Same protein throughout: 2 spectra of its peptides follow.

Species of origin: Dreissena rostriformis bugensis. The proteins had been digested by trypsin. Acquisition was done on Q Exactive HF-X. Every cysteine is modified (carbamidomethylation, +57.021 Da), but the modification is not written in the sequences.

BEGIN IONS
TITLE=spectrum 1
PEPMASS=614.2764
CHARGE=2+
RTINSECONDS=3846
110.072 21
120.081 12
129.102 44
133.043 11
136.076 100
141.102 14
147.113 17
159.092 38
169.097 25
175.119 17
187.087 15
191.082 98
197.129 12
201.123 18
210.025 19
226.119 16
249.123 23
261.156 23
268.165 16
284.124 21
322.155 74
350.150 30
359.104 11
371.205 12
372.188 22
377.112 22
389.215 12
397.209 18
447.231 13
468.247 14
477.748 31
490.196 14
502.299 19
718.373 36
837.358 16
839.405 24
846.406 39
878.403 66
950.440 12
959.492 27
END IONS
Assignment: YWCSELQNK
P(correct): 0.99
Assigned peaks:
147.113 y1
261.156 y2
389.215 y3
502.299 y4
718.373 y6
878.403 y7
350.150 b2
129.102 y1-H2O
371.205 y3-H2O
372.188 y3-NH3
322.155 a2
359.104 CSE-H2O internal
377.112 CSE internal
490.196 CSEL internal
133.043 Imm-C(cam)
136.076 Imm-Y
159.092 Imm-W

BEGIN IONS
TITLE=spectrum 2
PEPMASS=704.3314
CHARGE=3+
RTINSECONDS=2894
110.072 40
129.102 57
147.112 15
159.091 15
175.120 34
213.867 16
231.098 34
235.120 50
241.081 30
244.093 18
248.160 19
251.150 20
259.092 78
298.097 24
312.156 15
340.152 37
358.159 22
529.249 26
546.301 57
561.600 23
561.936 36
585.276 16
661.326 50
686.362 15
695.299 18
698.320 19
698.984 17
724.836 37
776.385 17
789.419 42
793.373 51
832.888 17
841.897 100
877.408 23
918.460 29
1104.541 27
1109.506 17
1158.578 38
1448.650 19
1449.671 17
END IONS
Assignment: EEVAPHSEQWEKDGQVSR
P(correct): 0.99
Assigned peaks:
175.120 y1
546.301 y5
661.326 y6
789.419 y7
918.460 y8
1104.541 y9
1448.650 y12
724.836 y12^2+
793.373 y13^2+
841.897 y14^2+
877.408 y15^2+
585.276 y15^3+
259.092 b2
358.159 b3
832.888 y14-H2O^2+
241.081 b2-H2O
340.152 b3-H2O
231.098 a2
698.320 precursor-H2O^3+
235.120 PH internal
110.072 Imm-H
159.091 Imm-W

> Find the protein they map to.
Long-chain specific acyl-CoA dehydrogenase, mitochondrial (DPMN_077922, A0A9D3YPJ5, Dreissena polymorpha).

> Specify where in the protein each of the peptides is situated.
EEVAPHSEQWEKDGQVSR (66-83), YWCSELQNK (366-374).

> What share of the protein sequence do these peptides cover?
6%, that is 27 of 425 residues.